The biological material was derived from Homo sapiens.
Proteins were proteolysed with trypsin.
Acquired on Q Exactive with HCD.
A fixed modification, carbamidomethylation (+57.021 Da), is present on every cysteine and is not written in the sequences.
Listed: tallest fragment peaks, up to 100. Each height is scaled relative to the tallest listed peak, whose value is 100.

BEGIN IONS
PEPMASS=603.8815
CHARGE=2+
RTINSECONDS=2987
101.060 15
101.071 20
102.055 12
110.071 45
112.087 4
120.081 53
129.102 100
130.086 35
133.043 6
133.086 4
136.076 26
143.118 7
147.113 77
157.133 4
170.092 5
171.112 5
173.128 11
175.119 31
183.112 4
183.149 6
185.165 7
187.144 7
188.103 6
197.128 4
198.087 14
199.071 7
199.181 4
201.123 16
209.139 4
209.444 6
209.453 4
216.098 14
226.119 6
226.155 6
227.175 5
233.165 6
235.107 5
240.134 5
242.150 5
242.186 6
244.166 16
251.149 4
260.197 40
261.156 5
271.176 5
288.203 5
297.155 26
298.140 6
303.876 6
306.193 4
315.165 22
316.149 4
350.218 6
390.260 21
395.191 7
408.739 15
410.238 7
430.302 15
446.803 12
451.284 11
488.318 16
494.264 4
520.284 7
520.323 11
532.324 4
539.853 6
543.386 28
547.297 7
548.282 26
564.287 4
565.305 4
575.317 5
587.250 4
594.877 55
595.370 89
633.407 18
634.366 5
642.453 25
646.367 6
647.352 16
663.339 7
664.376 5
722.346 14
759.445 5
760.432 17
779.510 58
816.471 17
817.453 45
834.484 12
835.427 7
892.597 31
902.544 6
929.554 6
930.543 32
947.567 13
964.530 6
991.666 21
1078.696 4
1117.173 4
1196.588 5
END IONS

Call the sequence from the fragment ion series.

Precursor neutral mass is 1205.748 Da (m/z 603.8815, charge state 2+).

y ions: C-terminus first, starting mass water plus a proton (19.018):
y1 147.113: +128.095 = K
y2 260.197: +113.084 = L/I
y4 430.302: +170.105 = a gap, perhaps A + V, or G + L/I
y5 543.386: +113.084 = L/I
y6 642.453: +99.067 = V
y7 779.510: +137.057 = H
y8 892.597: +113.087 = L/I
y9 991.666: +99.069 = V
y10 1078.696: +87.030 = S
Remaining mass between the last y ion and MH+: 128.06 = Q

b series, N-terminal end first, starting from the mass of a proton (1.007):
b2 216.098: +215.091 = a gap, perhaps N + T, or Q + S
b3 315.165: +99.067 = V
b5 565.305: +250.140 = a gap, perhaps H + L/I
b6 664.376: +99.071 = V
b8 834.484: +170.108 = a gap, perhaps A + V, or G + L/I
b9 947.567: +113.083 = L/I
From the last b ion to the whole peptide (MH+, less water): 241.18 = a gap, perhaps K + L/I

Joining the ladders at b 834.484 and y 430.302: 57.02 = G

The sequence assigned to this spectrum is QSVLHVLGILK, and its computed mass is 1205.750 Da. Note that the steps do not separate L from I.

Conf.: 99%
Assigned peaks:
101.071 → a1
110.071 → immonium H
129.102 → y1-H2O
130.086 → y1-NH3
143.118 → int. LG-CO
147.113 → y1
171.112 → int. LG
188.103 → a2
198.087 → b2-H2O
199.071 → b2-NH3
199.181 → int. IL-CO
216.098 → b2
227.175 → int. IL
242.186 → y2-H2O
251.149 → int. LH
260.197 → y2
297.155 → b3-H2O
298.140 → b3-NH3
315.165 → b3
350.218 → int. VLH
390.260 → y7(2+)
408.739 → b8-H2O(2+)
410.238 → b4-H2O
430.302 → y4
446.803 → y8(2+)
539.853 → y10(2+)
543.386 → y5
547.297 → b5-H2O
548.282 → b5-NH3
565.305 → b5
594.877 → p-H2O(2+)
595.370 → p-NH3(2+)
642.453 → y6
646.367 → b6-H2O
647.352 → b6-NH3
664.376 → b6
759.445 → b7-H2O
760.432 → b7-NH3
779.510 → y7
816.471 → b8-H2O
817.453 → b8-NH3
834.484 → b8
892.597 → y8
929.554 → b9-H2O
930.543 → b9-NH3
947.567 → b9
991.666 → y9
1078.696 → y10